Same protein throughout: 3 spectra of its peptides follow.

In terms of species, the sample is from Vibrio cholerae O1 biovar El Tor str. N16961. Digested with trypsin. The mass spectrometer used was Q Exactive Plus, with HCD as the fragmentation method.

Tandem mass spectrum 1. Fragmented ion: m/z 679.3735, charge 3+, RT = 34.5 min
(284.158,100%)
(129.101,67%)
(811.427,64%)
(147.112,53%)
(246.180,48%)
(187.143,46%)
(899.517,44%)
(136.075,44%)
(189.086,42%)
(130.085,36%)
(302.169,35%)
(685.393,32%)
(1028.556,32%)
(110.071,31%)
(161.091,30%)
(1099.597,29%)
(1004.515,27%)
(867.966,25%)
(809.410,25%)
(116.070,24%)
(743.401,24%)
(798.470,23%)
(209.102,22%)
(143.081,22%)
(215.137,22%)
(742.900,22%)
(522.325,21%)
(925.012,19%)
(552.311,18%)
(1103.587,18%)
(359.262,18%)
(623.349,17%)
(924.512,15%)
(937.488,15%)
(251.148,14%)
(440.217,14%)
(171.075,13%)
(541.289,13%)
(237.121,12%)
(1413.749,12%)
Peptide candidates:
* STLIHAGEKAETLYYIVK - 99%
Peak annotations: {"110.071": "immonium H", "129.101": "y1-H2O", "130.085": "y1-NH3", "136.075": "immonium Y", "147.112": "y1", "161.091": "a2", "171.075": "b2-H2O", "187.143": "internal TL-CO", "189.086": "b2", "209.102": "internal HA", "215.137": "internal TL", "246.180": "y2", "251.148": "internal IH", "284.158": "b3-H2O", "302.169": "b3", "359.262": "y3", "440.217": "internal LYY", "522.325": "y4", "552.311": "b5", "623.349": "b6", "685.393": "y5", "742.900": "y13++", "743.401": "y13++ isotope", "798.470": "y6", "809.410": "b8", "811.427": "y14++", "867.966": "y15++", "899.517": "y7", "924.512": "y16++", "925.012": "y16++ isotope", "1028.556": "y8", "1099.597": "y9", "1413.749": "y12"}

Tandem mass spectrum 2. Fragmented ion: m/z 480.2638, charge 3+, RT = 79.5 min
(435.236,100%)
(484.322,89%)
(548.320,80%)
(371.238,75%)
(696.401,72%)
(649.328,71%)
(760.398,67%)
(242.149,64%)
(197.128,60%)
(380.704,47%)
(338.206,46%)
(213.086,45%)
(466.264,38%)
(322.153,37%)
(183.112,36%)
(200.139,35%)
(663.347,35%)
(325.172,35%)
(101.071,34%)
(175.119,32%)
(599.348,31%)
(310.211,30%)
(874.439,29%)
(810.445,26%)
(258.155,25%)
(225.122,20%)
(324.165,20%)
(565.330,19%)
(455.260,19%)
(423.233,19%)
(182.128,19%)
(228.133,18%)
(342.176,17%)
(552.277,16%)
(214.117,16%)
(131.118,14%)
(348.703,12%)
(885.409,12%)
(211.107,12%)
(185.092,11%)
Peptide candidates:
* [Gln->pyro-Glu]-QLIQVNPDILM[Oxidation]R - 99%
Peak annotations: {"101.071": "immonium Q", "175.119": "y1", "185.092": "internal PD-CO", "197.128": "a2", "200.139": "internal QV-CO", "213.086": "internal PD", "214.117": "internal VN", "225.122": "b2", "228.133": "internal QV", "242.149": "internal IQ", "258.155": "y2-CH4SO", "310.211": "a3", "322.153": "y2", "338.206": "b3", "342.176": "internal QVN", "348.703": "y6-CH4SO++", "371.238": "y3-CH4SO", "380.704": "y6++", "435.236": "y3", "455.260": "internal IQVN", "466.264": "b4", "484.322": "y4-CH4SO", "548.320": "y4", "565.330": "b5", "599.348": "y5-CH4SO", "663.347": "y5", "696.401": "y6-CH4SO", "760.398": "y6", "810.445": "y7-CH4SO", "874.439": "y7"}

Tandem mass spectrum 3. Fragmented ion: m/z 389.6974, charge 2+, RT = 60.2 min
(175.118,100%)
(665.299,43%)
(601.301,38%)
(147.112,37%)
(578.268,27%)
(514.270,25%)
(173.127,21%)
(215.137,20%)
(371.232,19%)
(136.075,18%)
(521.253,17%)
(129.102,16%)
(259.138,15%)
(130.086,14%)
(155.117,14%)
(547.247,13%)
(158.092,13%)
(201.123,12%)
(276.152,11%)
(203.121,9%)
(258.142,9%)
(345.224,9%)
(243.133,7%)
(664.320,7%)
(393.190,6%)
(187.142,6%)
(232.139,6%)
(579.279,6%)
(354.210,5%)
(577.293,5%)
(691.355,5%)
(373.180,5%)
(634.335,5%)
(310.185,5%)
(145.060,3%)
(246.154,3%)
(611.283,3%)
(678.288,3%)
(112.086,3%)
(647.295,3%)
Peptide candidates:
* LSGQM[Oxidation]AR - 99%
Peak annotations: {"112.086": "immonium R-NH3", "145.060": "internal SG", "158.092": "y1-NH3", "173.127": "a2", "175.118": "y1", "201.123": "b2", "246.154": "y2", "258.142": "b3", "393.190": "y3", "514.270": "y5-CH4SO", "521.253": "y4", "578.268": "y5", "601.301": "y6-CH4SO", "647.295": "y6-H2O", "665.299": "y6"}

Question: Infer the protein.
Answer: Cyclic AMP receptor protein (VC_2614, Q9KNW6).

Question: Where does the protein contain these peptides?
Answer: STLIHAGEKAETLYYIVK (28-45), QLIQVNPDILMR (105-116), LSGQMAR (117-123).

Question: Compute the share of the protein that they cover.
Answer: In residues: 37 of 210, or 18%.